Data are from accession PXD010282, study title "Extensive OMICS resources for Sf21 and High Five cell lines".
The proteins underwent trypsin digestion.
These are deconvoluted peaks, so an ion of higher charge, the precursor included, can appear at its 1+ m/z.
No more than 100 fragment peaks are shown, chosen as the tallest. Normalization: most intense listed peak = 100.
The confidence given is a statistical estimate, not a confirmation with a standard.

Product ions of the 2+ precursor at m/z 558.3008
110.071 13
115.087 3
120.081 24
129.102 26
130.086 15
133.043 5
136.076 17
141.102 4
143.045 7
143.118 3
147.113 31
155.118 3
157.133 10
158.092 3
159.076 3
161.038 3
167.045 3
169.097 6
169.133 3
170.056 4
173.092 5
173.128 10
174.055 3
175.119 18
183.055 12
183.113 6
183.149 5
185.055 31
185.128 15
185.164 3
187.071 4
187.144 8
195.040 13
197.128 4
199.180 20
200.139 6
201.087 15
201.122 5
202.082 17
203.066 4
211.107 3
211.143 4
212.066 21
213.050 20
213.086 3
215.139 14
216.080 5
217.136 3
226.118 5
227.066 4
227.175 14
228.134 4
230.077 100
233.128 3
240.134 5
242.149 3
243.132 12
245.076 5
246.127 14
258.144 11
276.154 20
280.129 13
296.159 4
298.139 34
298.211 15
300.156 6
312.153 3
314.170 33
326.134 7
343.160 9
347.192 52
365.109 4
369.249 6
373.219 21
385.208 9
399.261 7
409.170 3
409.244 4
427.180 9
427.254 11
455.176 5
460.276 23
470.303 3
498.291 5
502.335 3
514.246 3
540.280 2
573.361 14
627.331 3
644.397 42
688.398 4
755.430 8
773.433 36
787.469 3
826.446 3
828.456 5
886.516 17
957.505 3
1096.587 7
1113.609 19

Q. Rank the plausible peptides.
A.
1. DNLEALIAEK (very high)

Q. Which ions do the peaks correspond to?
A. b2 (230.077) | y3 (347.192) | y6 (644.397) | y7 (773.433) | int LEA (314.170) | y1 (147.113) | y1-H2O (129.102) | y4 (460.276) | b2-H2O (212.066) | y2 (276.154) | b2-NH3 (213.050) | a2 (202.082) | y8 (886.516) | int ALI (298.211) | y1-NH3 (130.086) | y5 (573.361) | int LEAL (427.254) | y2-H2O (258.144) | b3 (343.160) | y7-H2O (755.430) | b3-NH3 (326.134) | int ALIA (369.249) | b4-NH3 (455.176) | int LEA-H2O (296.159)

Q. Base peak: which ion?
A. The peak at m/z 230.077 is the ion b2, which here means the first 2 residues (DN), charge 1+.